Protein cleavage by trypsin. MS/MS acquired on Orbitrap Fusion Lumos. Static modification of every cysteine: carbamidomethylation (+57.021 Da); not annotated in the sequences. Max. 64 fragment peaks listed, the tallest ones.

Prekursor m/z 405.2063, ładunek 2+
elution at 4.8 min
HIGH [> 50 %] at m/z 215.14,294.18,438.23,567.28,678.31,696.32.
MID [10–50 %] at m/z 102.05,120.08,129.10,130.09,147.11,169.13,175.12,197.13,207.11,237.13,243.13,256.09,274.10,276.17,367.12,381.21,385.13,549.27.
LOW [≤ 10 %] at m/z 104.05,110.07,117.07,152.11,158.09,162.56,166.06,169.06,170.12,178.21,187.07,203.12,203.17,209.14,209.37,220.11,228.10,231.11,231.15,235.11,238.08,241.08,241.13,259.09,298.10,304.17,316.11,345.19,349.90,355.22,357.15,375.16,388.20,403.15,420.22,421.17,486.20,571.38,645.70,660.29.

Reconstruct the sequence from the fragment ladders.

Precursor record: m/z 405.2063 | charge 2+ | neutral mass 808.398 Da.

Start at 19.018 (water plus a proton) and follow the y series from the C-terminus:
y1 147.11: +128.09 = K
y2 294.18: +147.07 = F
y3 381.21: +87.03 = S
y4 438.23: +57.02 = G
y5 567.28: +129.05 = E
y6 696.32: +129.04 = E
Gap from the last y ion to MH+: 113.09 = L/I

Result: LEEGSFK, 808.397 Da (calculated). Telling L from I takes more than these masses.

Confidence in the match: 0.99
Fragment assignments:
mz,ion
215.14,a2
567.28,y5
696.32,y6
294.18,y2
438.23,y4
678.31,y6-H2O
129.10,y1-H2O
147.11,y1
120.08,F immonium
549.27,y5-H2O
243.13,b2
130.09,y1-NH3
381.21,y3
102.05,E immonium
274.10,internal-EGS
256.09,internal-EGS-H2O
276.17,y2-H2O
241.08,internal-EE-H2O
420.22,y4-H2O
421.17,internal-EGSF
259.09,internal-EE
298.10,internal-EEG-H2O
187.07,internal-EG
316.11,internal-EEG
169.06,internal-EG-H2O